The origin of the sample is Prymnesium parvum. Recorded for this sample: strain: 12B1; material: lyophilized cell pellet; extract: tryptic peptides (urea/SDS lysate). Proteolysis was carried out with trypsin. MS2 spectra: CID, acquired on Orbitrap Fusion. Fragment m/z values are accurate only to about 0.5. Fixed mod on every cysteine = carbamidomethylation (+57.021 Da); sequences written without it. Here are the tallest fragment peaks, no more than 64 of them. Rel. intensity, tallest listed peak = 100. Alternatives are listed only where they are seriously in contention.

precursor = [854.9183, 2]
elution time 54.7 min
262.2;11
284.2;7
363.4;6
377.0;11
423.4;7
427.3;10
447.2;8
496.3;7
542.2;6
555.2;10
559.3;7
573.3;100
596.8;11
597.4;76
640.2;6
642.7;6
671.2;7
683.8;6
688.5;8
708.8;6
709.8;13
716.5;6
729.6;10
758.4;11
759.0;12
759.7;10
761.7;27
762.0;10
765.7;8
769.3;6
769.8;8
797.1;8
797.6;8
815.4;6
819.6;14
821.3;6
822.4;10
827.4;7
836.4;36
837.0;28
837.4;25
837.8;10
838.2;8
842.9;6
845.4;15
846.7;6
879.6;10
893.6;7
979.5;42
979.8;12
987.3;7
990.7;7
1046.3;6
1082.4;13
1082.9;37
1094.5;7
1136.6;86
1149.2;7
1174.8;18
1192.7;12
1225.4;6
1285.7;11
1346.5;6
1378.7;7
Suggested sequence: ADGSSVNVYKDPITDK, probability 99%
Monoisotopic mass: 1707.8315 Da
Mass error: -5.6 ppm
Share of listed intensity explained: 34%
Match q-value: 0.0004
Source protein: Nicotinamide phosphoribosyltransferase (AB1Y20_012636, A0AB34IL64)
Location: 406-421
Taxon: Prymnesium parvum
Observed mass: 1707.822 Da
Annotation:
262.2;11 y(2)
284.2;7 ?
363.4;6 y(3)
377.0;11 ?
423.4;7 ?
427.3;10 ?
447.2;8 ?
496.3;7 ?
542.2;6 ?
555.2;10 ?
559.3;7 ?
573.3;100 y(5)
596.8;11 y(10)++
597.4;76 ?
640.2;6 ?
642.7;6 ?
671.2;7 ?
683.8;6 ?
688.5;8 y(6)
708.8;6 ?
709.8;13 ?
716.5;6 ?
729.6;10 ?
758.4;11 ?
759.0;12 ?
759.7;10 ?
761.7;27 ?
762.0;10 y(14)++
765.7;8 ?
769.3;6 ?
769.8;8 ?
797.1;8 ?
797.6;8 ?
815.4;6 ?
819.6;14 y(15)++
821.3;6 ?
822.4;10 ?
827.4;7 ?
836.4;36 ?
837.0;28 ?
837.4;25 ?
837.8;10 ?
838.2;8 ?
842.9;6 ?
845.4;15 ?
846.7;6 ?
879.6;10 ?
893.6;7 b(9)
979.5;42 y(8)
979.8;12 ?
987.3;7 ?
990.7;7 ?
1046.3;6 ?
1082.4;13 ?
1082.9;37 ?
1094.5;7 ?
1136.6;86 b(11)
1149.2;7 ?
1174.8;18 ?
1192.7;12 y(10)
1225.4;6 ?
1285.7;11 ?
1346.5;6 ?
1378.7;7 y(12)